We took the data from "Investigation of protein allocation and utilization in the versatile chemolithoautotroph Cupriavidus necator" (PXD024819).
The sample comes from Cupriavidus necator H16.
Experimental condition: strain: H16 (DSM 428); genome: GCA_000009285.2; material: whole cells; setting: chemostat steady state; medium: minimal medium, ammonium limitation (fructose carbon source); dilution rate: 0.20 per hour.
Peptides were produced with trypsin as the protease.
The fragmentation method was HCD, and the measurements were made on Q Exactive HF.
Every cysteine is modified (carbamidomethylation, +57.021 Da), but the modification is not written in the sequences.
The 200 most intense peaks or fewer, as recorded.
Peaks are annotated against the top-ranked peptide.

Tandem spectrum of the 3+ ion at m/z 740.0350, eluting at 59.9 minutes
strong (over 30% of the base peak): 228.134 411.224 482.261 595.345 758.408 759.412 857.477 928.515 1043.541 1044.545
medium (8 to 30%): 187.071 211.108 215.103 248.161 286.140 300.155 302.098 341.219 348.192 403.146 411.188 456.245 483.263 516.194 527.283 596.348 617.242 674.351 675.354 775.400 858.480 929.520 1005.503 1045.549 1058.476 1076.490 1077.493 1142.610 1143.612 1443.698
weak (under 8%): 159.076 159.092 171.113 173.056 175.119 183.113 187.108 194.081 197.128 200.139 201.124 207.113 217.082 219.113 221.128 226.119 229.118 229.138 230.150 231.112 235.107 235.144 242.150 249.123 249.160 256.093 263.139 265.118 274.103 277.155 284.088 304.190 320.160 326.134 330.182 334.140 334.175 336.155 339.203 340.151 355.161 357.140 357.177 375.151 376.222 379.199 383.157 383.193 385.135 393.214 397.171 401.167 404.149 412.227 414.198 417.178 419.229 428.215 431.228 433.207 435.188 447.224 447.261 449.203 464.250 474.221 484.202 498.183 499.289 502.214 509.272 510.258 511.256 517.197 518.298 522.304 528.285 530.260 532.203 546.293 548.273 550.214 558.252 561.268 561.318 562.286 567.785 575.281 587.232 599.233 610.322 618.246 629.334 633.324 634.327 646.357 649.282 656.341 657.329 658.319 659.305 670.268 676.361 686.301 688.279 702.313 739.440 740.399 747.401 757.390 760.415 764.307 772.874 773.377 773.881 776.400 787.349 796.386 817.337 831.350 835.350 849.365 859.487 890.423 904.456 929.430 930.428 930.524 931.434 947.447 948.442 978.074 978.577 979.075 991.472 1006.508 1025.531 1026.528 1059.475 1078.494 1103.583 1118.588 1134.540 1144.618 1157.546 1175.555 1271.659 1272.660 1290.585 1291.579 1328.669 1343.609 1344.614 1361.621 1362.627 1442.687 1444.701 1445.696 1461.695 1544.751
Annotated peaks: [(248.161, "y2 +TK"), (411.224, "y3 +Y"), (482.261, "y4 +A"), (595.345, "y5 +L"), (758.408, "y6 +Y"), (857.477, "y7 +V"), (928.515, "y8 +A"), (1043.541, "y9 +D"), (1142.610, "y10 +V"), (1271.659, "y11 +E"), (1328.669, "y12 +G"), (1443.698, "y13 +N(+0.98)"), (1544.751, "y14 +T"), (772.874, "y14++"), (228.134, "b2 +VQ"), (341.219, "b3 +L"), (456.245, "b4 +D"), (527.283, "b5 +A"), (674.351, "b6 +F"), (775.400, "b7 +T"), (890.423, "b8 +N(+0.98)"), (947.447, "b9 +G"), (1076.490, "b10 +E"), (1175.555, "b11 +V"), (1290.585, "b12 +D"), (1361.621, "b13 +A"), (230.150, "y2-H2O"), (393.214, "y3-H2O"), (464.250, "y4-H2O"), (1025.531, "y9-H2O"), (211.108, "b2-NH3"), (509.272, "b5-H2O"), (510.258, "b5-NH3"), (656.341, "b6-H2O"), (657.329, "b6-NH3"), (757.390, "b7-H2O"), (929.430, "b9-H2O"), (930.428, "b9-NH3"), (1058.476, "b10-H2O"), (1157.546, "b11-H2O"), (1343.609, "b13-H2O"), (1442.687, "b14-H2O"), (200.139, "a2"), (499.289, "a5"), (646.357, "a6"), (747.401, "a7"), (159.076, "internal DA-CO"), (171.113, "internal AV"), (173.056, "internal N(+0.98)G"), (187.071, "internal DA"), (187.108, "internal VD-CO"), (201.124, "internal LD-CO"), (207.113, "internal AY-CO"), (215.103, "internal VD"), (217.082, "internal TN(+0.98)"), (219.113, "internal AF"), (221.128, "internal FT-CO"), (229.118, "internal LD"), (231.112, "internal FT-H2O"), (235.107, "internal AY"), (235.144, "internal VY-CO"), (242.150, "internal QL"), (249.123, "internal FT"), (249.160, "internal YL-CO"), (256.093, "internal TN(+0.98)G-H2O"), (263.139, "internal VY"), (265.118, "internal YT"), (274.103, "internal TN(+0.98)G"), (277.155, "internal YL"), (284.088, "internal N(+0.98)GE-H2O"), (286.140, "internal GEV"), (300.155, "internal LDA"), (302.098, "internal N(+0.98)GE"), (320.160, "internal AFT"), (334.140, "internal DAF"), (334.175, "internal AVY"), (336.155, "internal AYT"), (348.192, "internal YLA"), (357.177, "internal QLD"), (376.222, "internal VYL"), (401.167, "internal N(+0.98)GEV"), (403.146, "internal TN(+0.98)GE"), (428.215, "internal QLDA"), (435.188, "internal DAFT"), (447.224, "internal LDAF"), (447.261, "internal AVYL"), (449.203, "internal DAVY"), (511.256, "internal YLAY"), (229.138, "b2 isotope"), (404.149, "internal TN(+0.98)GE isotope"), (412.227, "y3 isotope"), (483.263, "y4 isotope"), (528.285, "b5 isotope"), (596.348, "y5 isotope"), (675.354, "b6 isotope"), (676.361, "b6 2nd isotope"), (759.412, "y6 isotope"), (760.415, "y6 2nd isotope"), (773.377, "y14++ isotope"), (773.881, "y14++ 2nd isotope"), (776.400, "b7 isotope"), (858.480, "y7 isotope"), (859.487, "y7 2nd isotope"), (929.520, "y8 isotope"), (930.524, "y8 2nd isotope"), (931.434, "b9-NH3 isotope"), (1026.528, "y9-H2O isotope"), (1044.545, "y9 isotope"), (1045.549, "y9 2nd isotope"), (1059.475, "b10-H2O isotope"), (1077.493, "b10 isotope"), (1078.494, "b10 2nd isotope"), (1143.612, "y10 isotope"), (1144.618, "y10 2nd isotope"), (1272.660, "y11 isotope"), (1291.579, "b12 isotope"), (1344.614, "b13-H2O isotope"), (1362.627, "b13 isotope"), (1444.701, "y13 isotope"), (1445.696, "y13 2nd isotope")]
Interpretation: VQLDAFTN(+0.98)GEVDAVYLAYTK [uncertain]; VQLDAFTN(+0.98)GEVDAVYIAYTK [outside chance]
Leucine and isoleucine cannot be told apart here.
Precursor neutral mass: 2217.083 Da